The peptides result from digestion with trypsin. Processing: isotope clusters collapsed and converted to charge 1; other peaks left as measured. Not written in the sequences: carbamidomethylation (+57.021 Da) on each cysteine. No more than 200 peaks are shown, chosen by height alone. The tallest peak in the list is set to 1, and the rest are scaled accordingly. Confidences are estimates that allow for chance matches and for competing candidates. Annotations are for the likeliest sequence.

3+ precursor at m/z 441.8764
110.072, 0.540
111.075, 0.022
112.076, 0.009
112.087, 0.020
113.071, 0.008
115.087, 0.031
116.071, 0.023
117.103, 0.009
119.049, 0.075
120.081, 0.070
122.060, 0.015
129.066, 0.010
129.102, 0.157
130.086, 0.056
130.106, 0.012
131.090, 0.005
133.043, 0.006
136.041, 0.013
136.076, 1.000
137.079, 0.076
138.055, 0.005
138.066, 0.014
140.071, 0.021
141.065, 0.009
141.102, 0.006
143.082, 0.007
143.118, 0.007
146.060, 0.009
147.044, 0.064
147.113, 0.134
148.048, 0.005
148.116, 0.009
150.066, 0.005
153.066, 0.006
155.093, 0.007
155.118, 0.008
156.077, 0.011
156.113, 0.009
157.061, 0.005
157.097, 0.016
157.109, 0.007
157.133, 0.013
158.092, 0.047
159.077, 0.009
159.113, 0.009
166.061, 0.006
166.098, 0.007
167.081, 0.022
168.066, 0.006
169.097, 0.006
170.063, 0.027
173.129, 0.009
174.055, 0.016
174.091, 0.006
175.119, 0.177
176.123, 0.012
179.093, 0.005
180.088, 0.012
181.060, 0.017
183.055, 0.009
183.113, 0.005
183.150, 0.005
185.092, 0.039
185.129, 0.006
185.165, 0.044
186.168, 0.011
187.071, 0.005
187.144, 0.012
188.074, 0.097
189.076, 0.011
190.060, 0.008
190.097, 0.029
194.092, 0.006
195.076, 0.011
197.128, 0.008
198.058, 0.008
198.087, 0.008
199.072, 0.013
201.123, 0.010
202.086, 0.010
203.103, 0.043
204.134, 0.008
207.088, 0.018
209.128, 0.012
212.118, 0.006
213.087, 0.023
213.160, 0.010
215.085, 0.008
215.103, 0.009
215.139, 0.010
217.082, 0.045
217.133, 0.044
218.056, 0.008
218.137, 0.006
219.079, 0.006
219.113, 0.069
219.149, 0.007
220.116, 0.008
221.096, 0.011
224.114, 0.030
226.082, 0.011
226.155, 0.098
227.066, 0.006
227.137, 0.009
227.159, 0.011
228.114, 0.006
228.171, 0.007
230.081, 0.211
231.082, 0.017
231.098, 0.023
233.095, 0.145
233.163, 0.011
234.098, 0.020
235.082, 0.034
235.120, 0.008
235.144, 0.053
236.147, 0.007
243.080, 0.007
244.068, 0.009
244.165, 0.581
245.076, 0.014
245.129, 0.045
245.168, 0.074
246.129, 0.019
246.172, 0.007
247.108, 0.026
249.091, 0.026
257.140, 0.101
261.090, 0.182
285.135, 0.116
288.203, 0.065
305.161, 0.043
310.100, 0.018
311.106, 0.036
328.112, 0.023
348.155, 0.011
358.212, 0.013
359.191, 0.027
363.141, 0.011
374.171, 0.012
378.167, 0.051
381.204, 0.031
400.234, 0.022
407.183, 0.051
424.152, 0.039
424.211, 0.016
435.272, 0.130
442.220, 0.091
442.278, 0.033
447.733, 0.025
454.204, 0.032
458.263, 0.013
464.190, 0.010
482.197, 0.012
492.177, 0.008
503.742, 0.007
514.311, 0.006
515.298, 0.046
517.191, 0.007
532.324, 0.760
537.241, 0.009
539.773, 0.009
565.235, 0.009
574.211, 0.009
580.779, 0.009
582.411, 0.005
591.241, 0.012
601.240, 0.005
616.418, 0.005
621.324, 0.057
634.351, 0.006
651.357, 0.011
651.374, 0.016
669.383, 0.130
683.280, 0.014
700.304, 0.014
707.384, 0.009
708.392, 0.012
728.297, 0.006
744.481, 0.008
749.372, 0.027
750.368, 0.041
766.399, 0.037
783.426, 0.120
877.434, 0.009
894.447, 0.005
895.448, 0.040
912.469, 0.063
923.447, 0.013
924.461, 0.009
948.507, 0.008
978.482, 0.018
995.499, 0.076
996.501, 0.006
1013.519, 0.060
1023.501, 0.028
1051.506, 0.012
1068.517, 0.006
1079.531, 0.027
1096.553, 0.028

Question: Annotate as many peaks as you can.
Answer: y1 +R at 175.119 | y2 +L at 288.203 | y3 +F at 435.272 | y4 +P at 532.324 | y5 +H at 669.383 | y6 +N at 783.426 | y7 +E at 912.469 | y8 +T at 1013.519 | y9^2 +M(+15.99) at 580.779 | b2 +YM(+15.99) at 311.106 | y1-H2O at 157.109 | y1-NH3 at 158.092 | y4-H2O at 514.311 | y4-NH3 at 515.298 | y6-NH3 at 766.399 | y7-NH3 at 895.448 | y7-H2O^2 at 447.733 | y8-H2O at 995.499 | y9-CH4SO at 1096.553 | b2-CH4SO at 247.108 | b3-CH4SO at 348.155 | b5-CH4SO at 591.241 | b6-CH4SO at 728.297 | int TE-CO at 203.103 | int TE-H2O at 213.087 | int PF-CO at 217.133 | int M(+15.99)T-CO at 221.096 | int M(+15.99)T-H2O at 231.082 | int TE at 231.098 | int HP at 235.120 | int PF at 245.129 | int M(+15.99)T at 249.091 | int PFL at 358.212 | int TENH at 482.197 | int M(+15.99)TEN at 492.177 | imm(H) at 110.072 | imm(R-NH3) at 112.087 | imm(F) at 120.081 | imm(Y) at 136.076 | imm(H)+i at 111.075 | imm(Y)+i at 137.079 | y1+i at 176.123 | int PF-CO+i at 218.137 | y8-H2O+i at 996.501

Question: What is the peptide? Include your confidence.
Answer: YM(+15.99)TENHPFLR
Estimated confidence: 99%

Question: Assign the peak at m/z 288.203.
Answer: m/z 288.203, ion y2, the last 2 residues (LR), charge 1+.

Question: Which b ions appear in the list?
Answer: b2.